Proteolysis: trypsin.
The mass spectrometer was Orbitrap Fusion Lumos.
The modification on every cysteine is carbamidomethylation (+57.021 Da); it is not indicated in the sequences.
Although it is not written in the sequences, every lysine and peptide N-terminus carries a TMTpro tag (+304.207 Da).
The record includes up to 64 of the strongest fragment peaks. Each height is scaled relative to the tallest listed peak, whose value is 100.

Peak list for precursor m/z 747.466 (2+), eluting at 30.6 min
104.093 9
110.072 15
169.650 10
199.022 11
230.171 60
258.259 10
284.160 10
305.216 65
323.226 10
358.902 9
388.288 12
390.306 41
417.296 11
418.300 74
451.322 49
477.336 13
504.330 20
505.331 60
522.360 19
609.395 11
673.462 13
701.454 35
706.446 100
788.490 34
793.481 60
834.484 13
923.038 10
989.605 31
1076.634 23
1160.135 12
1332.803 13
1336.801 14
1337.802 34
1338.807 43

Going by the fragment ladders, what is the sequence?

The precursor m/z of 747.466 at charge 2+ translates to a neutral mass of 1492.917 Da.

y ladder, starting at 19.018 for water plus a proton, read from the C-terminus:
y1 451.322: +432.304 = K(+304.21)
y2 522.360: +71.038 = A
y3 609.395: +87.035 = S
y4 706.446: +97.051 = P
y5 793.481: +87.035 = S
y7 989.605: +196.124 = possibly P + V (order not shown)
y8 1076.634: +87.029 = S
Last y -> MH+ (whole peptide): 417.29 = L/I with the terminal +304.21

b-ion series, N-terminus onward, starting at 1.007 (a proton):
b1 418.300: +417.293 = L/I with the terminal +304.21
b2 505.331: +87.031 = S
b4 701.454: +196.123 = possibly P + V (order not shown)
b5 788.490: +87.036 = S

Putting the steps together: LS<196.123>SPSAK. This is not a full sequence. Each L may be isoleucine.

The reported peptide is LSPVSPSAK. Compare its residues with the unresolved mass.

- PV: calculated 196.121, observed 196.123
Whole peptide: calculated 1492.911 Da, measured 1492.917.

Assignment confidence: secure, 99%
Fragment ions: {"451.32": "y(1)", "522.36": "y(2)", "609.40": "y(3)", "706.45": "y(4)", "793.48": "y(5)", "989.61": "y(7)", "1076.63": "y(8)", "418.30": "b(1)", "505.33": "b(2)", "701.45": "b(4)", "788.49": "b(5)", "390.31": "a(1)", "477.34": "a(2)", "673.46": "a(4)", "284.16": "int(SPV)", "305.22": "whole tag"}